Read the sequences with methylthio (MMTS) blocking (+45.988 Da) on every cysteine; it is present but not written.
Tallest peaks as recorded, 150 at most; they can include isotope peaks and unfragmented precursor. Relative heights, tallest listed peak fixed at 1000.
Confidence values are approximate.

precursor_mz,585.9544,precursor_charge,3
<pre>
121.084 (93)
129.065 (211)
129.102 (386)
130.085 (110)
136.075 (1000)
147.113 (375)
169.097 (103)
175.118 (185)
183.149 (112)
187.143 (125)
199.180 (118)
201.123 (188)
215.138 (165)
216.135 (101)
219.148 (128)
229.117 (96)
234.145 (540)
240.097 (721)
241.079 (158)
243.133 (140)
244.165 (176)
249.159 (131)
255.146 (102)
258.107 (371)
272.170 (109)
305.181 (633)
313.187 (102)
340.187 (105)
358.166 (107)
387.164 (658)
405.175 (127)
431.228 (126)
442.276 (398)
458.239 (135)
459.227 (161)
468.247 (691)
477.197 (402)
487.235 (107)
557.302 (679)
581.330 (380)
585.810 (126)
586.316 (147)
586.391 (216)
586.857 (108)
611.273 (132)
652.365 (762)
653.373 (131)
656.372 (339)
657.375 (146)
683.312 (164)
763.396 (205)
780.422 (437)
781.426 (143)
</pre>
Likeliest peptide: EQFVDDLEQALYASK
Confidence: near certain, 99%
Calculated mass: 1754.8363 Da | Mass error: +2.9 ppm | Protein match: 6-phosphogluconate dehydrogenase, decarboxylating 1 (GND1, P38720) | Position in protein: 316-330 | Taxon: Saccharomyces cerevisiae
Peaks accounted for: 129.102 -> y1-H2O | 130.085 -> y1-NH3 | 136.075 -> immonium Y | 147.113 -> y1 | 201.123 -> int(DL-CO) | 215.138 -> int(LE-CO) | 216.135 -> y2-H2O | 229.117 -> int(DL) | 234.145 -> y2 | 240.097 -> b2-H2O | 241.079 -> b2-NH3 | 243.133 -> int(LE) | 258.107 -> b2 | 305.181 -> y3 | 313.187 -> int(QAL) | 387.164 -> b3-H2O | 405.175 -> b3 | 468.247 -> y4 | 477.197 -> int(FVDD) | 581.330 -> y5 | 652.365 -> y6 | 653.373 -> y6 isotope | 763.396 -> y7-NH3 | 780.422 -> y7 | 781.426 -> y7 isotope

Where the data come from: Biological source: Saccharomyces cerevisiae. Conditions of this sample: material: whole cell lysate, affinity pulldown eluate; medium: YPD; time: mid-exponential phase. Cleaved with trypsin. Measured on Q Exactive.